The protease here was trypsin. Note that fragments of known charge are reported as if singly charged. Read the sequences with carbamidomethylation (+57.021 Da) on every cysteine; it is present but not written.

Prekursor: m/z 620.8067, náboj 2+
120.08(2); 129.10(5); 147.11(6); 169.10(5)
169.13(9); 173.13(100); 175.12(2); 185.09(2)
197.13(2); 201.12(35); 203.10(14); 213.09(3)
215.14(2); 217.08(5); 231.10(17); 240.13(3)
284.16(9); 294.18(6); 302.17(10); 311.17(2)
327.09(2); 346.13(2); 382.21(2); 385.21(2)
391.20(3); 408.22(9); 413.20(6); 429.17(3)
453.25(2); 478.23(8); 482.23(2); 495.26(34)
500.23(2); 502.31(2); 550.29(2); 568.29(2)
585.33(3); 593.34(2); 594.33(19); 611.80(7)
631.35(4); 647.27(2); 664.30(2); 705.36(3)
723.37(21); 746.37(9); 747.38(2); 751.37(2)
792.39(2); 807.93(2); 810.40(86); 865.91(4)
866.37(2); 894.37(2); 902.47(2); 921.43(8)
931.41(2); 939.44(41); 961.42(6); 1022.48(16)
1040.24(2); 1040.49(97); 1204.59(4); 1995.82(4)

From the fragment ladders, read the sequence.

The neutral mass is 1239.599 Da for the 2+ precursor at m/z 620.8067.

y series, C-terminal residue first, counted from water plus a proton (19.018):
y1 147.11: +128.09 = K
y2 294.18: +147.07 = F
y3 408.22: +114.04 = N
y4 495.26: +87.04 = S
y5 594.33: +99.07 = V
y6 723.37: +129.04 = E
y7 810.40: +87.03 = S
y8 939.44: +129.04 = E
y9 1040.49: +101.05 = T
Subtract the last y ion from the whole peptide (MH+): 200.12 = a mass that would fit L/I + S, or T + V

Here is the b series, read from the N-terminus and starting from a proton (1.007):
b2 201.12: +200.11 = a mass that would fit L/I + S, or T + V
b3 302.17: +101.05 = T

These singly charged ions give only part of the sequence: <200.11>TESEVSNFK.

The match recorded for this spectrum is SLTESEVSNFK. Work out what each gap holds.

The gap of 200.11 is SL, calculated 200.116.
Its calculated mass is 1239.598 Da, and the precursor gives 1239.599.

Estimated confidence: 0.99
Fragment assignments: 173.13 a2, 1040.49 y9, 810.40 y7, 939.44 y8, 201.12 b2, 495.26 y4, 723.37 y6, 594.33 y5, 231.10 internal-TE, 1022.48 y9-H2O, 203.10 internal-TE-CO, 302.17 b3, 284.16 b3-H2O, 408.22 y3, 921.43 y8-H2O, 478.23 y4-NH3, 611.80 precursor-H2O++, 413.20 b4-H2O, 294.18 y2, 147.11 y1, 129.10 y1-H2O, 217.08 internal-ES, 705.36 y6-H2O, 391.20 y3-NH3, 213.09 internal-TE-H2O, 197.13 internal-LT-H2O, 792.39 y7-H2O, 120.08 immonium F, 500.23 b5-H2O, 346.13 internal-ESE, 568.29 y10-H2O++, 215.14 internal-LT